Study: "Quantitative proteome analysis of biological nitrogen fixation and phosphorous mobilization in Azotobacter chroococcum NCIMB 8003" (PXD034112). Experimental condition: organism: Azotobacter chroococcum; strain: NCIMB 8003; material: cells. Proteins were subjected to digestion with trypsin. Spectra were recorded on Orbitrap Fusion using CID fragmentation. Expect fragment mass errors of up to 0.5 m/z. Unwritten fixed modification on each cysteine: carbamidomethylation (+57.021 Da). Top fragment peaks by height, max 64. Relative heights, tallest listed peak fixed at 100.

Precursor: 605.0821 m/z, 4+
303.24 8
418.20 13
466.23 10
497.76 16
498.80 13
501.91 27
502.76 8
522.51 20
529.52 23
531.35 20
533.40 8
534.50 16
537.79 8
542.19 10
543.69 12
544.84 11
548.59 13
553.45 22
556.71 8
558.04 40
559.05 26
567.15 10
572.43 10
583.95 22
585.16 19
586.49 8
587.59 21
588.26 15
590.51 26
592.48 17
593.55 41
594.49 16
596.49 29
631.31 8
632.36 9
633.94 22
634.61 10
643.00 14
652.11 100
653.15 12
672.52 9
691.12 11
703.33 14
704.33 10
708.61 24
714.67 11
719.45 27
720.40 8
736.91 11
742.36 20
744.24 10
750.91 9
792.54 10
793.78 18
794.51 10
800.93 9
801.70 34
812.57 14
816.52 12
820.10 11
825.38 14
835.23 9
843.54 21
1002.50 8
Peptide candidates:
* M[Oxidation]NKAELIDAISTATDLPKATAAR, 99%
Monoisotopic mass: 2416.2632 Da | Share of listed intensity explained: 26% | Bonds covered: 7 of 22
Assigned peaks: y4 = 418.20, b9^2+ = 501.91, y11^2+ = 558.04, y13^2+ = 652.11, b6 = 703.33, y14^2+ = 708.61, y15^2+ = 744.24, y16^2+ = 801.70, b7 = 816.52, b9 = 1002.50